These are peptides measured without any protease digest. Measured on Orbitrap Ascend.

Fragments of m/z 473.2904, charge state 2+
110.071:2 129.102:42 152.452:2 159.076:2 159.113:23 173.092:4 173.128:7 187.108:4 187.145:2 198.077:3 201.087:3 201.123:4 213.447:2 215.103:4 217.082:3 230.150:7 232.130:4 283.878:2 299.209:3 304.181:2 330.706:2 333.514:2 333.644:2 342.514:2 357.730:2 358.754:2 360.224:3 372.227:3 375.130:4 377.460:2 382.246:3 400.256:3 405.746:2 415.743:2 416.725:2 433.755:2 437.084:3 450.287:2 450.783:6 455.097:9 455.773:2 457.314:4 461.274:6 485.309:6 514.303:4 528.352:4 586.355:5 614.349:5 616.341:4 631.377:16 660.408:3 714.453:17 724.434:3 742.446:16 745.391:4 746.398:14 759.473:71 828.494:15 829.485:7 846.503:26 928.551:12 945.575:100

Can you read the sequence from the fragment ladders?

At charge 2+, a precursor m/z of 473.2904 gives a neutral mass of 944.566 Da.

y series, C-terminal residue first, counted from water plus a proton (19.018):
y2 232.130: +213.112 = a gap that may be G + R, or N + V (this step gives no order)
y3 360.224: +128.094 = K
y4 461.274: +101.050 = T
y6 631.377: +170.103 = a gap that may be A + V, or G + L/I (this step gives no order)
y7 759.473: +128.096 = K
From: last y ion; to: whole peptide (MH+); difference: 186.10 = a gap that may be S + V (this step gives no order)

The b ladder begins at 1.007 (a proton) and is read from the N-terminus:
b2 187.108: +186.101 = a gap that may be S + V (this step gives no order)
b4 372.227: +185.119 = a gap that may be G + K (this step gives no order)
b5 485.309: +113.082 = L/I
b6 586.355: +101.046 = T
b7 714.453: +128.098 = K
b8 828.494: +114.041 = N
Subtracting water and the last b ion from MH+: 99.07 = V

b 372.227 plus y 631.377 differs from the neutral mass plus two protons by 57.02 = G

So far the sequence reads <gap 186.101>KGLTKNV, with masses in place of the unread parts. L stands for leucine or isoleucine, which have the same mass.

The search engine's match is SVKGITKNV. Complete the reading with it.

186.101 = SV (calculated 186.100)
Total: 944.565 Da calculated, 944.566 Da from the precursor.

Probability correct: 0.99
Peaks accounted for:
| m/z | ion |
|---|---|
| 159.113 | a(2) |
| 187.108 | b(2) |
| 215.103 | y(2)-NH3 |
| 232.130 | y(2) |
| 299.209 | internal-KGI |
| 357.730 | b(7)(2+) |
| 360.224 | y(3) |
| 372.227 | b(4) |
| 400.256 | internal-KGIT |
| 405.746 | b(8)-H2O(2+) |
| 457.314 | a(5) |
| 461.274 | y(4) |
| 485.309 | b(5) |
| 586.355 | b(6) |
| 614.349 | y(6)-NH3 |
| 631.377 | y(6) |
| 714.453 | b(7) |
| 742.446 | y(7)-NH3 |
| 759.473 | y(7) |
| 828.494 | b(8) |
| 945.575 | precursor |